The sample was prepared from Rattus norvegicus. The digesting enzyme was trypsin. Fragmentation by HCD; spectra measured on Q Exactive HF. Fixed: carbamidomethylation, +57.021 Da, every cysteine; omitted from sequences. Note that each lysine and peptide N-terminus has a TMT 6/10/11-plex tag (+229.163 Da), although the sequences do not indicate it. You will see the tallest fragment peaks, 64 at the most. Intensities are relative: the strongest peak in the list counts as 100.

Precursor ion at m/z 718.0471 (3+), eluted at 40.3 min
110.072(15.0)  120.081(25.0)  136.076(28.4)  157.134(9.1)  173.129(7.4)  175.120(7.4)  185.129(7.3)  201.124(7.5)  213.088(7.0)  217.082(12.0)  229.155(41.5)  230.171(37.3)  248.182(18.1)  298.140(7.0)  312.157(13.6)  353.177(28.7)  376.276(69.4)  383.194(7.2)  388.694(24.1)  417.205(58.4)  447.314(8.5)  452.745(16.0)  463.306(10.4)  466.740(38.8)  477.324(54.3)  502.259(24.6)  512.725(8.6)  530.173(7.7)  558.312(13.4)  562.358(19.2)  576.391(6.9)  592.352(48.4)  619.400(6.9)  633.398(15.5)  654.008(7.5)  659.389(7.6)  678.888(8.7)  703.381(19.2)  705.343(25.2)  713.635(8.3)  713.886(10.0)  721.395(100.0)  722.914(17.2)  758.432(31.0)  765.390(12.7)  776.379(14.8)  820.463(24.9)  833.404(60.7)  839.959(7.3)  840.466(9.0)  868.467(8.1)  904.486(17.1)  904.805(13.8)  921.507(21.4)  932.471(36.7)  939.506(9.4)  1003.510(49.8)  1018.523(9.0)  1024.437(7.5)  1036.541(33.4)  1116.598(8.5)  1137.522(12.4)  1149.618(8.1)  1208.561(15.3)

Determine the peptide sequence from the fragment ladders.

Charge 3+ and m/z 718.0471 put the neutral mass of the precursor at 2151.119 Da.

Starting from water plus a proton (19.018), the y series reads from the C-terminus:
y1 376.276: +357.258 = K(+229.16)
y2 477.324: +101.048 = T
y3 592.352: +115.028 = D
y4 721.395: +129.043 = E
y5 820.463: +99.068 = V
y6 921.507: +101.044 = T
y7 1036.541: +115.034 = D
y8 1149.618: +113.077 = L/I
Step from the final y ion to the whole peptide (MH+): 1002.51 = an open gap

Start at 1.007 (a proton) and follow the b series from the N-terminus:
b(n) 558.312: +557.305 = an open gap
b(n) 705.343: +147.031 = M(+15.99)
b(n) 776.379: +71.036 = A
b(n) 833.404: +57.025 = G
b(n) 932.471: +99.067 = V
b(n) 1003.510: +71.039 = A
b(n) 1116.598: +113.088 = L/I

What the steps support is [557.305]M(ox)AGVALDTVEDTK; they leave the rest open. Mass does not tell L from I, so L stands for either.

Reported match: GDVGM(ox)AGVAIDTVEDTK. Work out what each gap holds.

The gap of 557.305 is (tmt)-GDVG, calculated 557.301.
Total: 2151.113 Da calculated, 2151.119 Da from the precursor.

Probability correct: 0.99
Peak identities: {"y1": 376.276, "y2": 477.324, "y3": 592.352, "y4": 721.395, "y5": 820.463, "y6": 921.507, "y7": 1036.541, "y8": 1149.618, "b4": 558.312, "b5": 705.343, "b6": 776.379, "b7": 833.404, "b8": 932.471, "b9": 1003.510, "b10": 1116.598, "y4-H2O": 703.381, "y6-NH3": 904.486, "y6-NH3²⁺": 452.745, "y7-H2O": 1018.523, "b9-CH4SO": 939.506, "internal AI-CO": 157.134, "internal TV-CO": 173.129, "internal AI": 185.129, "internal TV": 201.124, "internal DT": 217.082, "intact tag": 230.171}